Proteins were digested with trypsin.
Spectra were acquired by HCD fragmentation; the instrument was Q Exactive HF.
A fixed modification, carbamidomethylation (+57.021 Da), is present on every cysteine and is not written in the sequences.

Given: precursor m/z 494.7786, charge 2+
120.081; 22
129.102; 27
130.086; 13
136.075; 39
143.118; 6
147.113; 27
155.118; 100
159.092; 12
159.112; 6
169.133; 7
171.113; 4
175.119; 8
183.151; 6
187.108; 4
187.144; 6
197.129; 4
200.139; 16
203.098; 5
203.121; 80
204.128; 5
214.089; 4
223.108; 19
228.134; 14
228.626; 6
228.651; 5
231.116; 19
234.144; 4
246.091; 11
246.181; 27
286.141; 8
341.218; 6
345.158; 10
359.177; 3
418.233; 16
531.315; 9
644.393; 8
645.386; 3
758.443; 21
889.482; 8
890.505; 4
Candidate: VMNLIGDVK
Estimated probability: 99%
Modified residues: none | Calculated monoisotopic mass: 987.5423 Da | Explained intensity: 47% | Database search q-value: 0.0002 | Neutral mass: 987.543 Da
Peak annotations: 147.113 is y1 | 246.181 is y2 | 418.233 is y4 | 531.315 is y5 | 644.393 is y6 | 758.443 is y7 | 889.482 is y8 | 231.116 is b2 | 345.158 is b3 | 129.102 is y1-H2O | 130.086 is y1-NH3 | 203.121 is a2 | 286.141 is internal IGD | 341.218 is internal NLI | 359.177 is internal MNL